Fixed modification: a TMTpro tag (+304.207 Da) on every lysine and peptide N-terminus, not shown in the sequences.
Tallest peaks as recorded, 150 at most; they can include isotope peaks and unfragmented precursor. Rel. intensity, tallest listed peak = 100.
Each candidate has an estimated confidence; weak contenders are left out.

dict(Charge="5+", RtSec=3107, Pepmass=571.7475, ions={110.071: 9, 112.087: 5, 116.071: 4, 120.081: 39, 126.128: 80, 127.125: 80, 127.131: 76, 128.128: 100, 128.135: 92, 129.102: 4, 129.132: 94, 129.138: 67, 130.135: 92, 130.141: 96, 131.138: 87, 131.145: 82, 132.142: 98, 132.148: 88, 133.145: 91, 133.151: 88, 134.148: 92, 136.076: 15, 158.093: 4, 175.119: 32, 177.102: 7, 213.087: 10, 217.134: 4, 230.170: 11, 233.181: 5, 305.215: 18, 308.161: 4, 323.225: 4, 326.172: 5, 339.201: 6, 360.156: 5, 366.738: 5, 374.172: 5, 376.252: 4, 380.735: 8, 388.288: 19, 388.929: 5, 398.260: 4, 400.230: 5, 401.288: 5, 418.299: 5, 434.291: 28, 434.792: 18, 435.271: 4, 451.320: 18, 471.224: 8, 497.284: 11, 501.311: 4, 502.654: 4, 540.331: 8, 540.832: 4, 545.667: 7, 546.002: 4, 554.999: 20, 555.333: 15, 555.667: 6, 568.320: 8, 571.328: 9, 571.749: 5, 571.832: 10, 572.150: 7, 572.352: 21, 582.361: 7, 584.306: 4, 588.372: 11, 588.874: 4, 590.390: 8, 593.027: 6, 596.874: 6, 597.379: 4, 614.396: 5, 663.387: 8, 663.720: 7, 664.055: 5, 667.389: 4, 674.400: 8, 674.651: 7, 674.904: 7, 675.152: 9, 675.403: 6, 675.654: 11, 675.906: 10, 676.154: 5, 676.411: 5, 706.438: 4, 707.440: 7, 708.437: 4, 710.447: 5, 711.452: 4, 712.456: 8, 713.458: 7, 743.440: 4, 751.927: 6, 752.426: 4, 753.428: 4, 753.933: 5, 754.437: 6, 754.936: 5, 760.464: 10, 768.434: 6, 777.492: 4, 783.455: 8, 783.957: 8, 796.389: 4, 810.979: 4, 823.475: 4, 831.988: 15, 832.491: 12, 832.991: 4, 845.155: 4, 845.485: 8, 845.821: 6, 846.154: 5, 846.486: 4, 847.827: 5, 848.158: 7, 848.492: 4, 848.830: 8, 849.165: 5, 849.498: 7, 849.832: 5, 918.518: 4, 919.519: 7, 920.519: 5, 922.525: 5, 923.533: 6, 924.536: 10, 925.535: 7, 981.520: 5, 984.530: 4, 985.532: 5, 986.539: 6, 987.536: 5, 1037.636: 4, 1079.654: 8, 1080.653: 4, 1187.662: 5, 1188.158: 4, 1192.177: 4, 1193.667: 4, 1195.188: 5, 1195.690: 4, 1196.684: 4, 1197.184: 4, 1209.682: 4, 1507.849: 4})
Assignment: RGIEKPPFELPDFIKR (secure, 99%)
Modified residues: only the fixed ones
Monoisotopic mass: 2853.7051 Da
Precursor error: -1.4 ppm
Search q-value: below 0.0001
Protein match: Splicing factor 3B subunit 2 (SF3B2, Q13435)
Measured neutral mass: 2853.701 Da
Stretches of unproven order: R1-E4, P7-E9, P11-D12, F13-K15
Peaks accounted for:
y1+	175.12
y4++	434.29
y6+	1079.65
y6++	540.33
y7++	596.87
y10++	783.46
b4+	760.46
b4++	380.74
b5+++	398.26
b9++	831.99
b9+++	555.00
b12+++	663.39
y1-NH3+	158.09
y2-NH3+	590.39
b2-NH3+	501.31
b3-NH3+	614.40
b4-NH3+	743.44
b5-NH3++	588.37
b9-NH3++	823.48
precursor^5	571.75
internal LPD	326.17
internal PDF	360.16
internal PFE	374.17
internal PPFE	471.22
internal PPFEL	584.31
R-NH3 immonium	112.09
F immonium	120.08
intact tag	305.22
reporter	126.13
reporter	127.13
reporter	127.13
reporter	128.13
reporter	128.14
reporter	129.13
reporter	129.14
reporter	130.14
reporter	130.14
reporter	131.14
reporter	131.15
reporter	132.14
reporter	132.15
reporter	133.15
reporter	133.15
reporter	134.15
y4++ iso1	434.79
y6++ iso1	540.83
b9+++ iso1	555.33
b9+++ iso2	555.67
b5-NH3++ iso1	588.87
y7++ iso1	597.38
b12+++ iso1	663.72
b12+++ iso2	664.06
y10++ iso1	783.96
b9++ iso1	832.49
b9++ iso2	832.99
y6+ iso1	1080.65

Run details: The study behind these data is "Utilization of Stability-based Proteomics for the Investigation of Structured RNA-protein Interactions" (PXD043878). The origin of the sample is Homo sapiens. Sample details: strain: LNCaP; material: nuclear lysate. The sample was digested using trypsin. Fragment spectra were generated by HCD and measured on Orbitrap Exploris 480.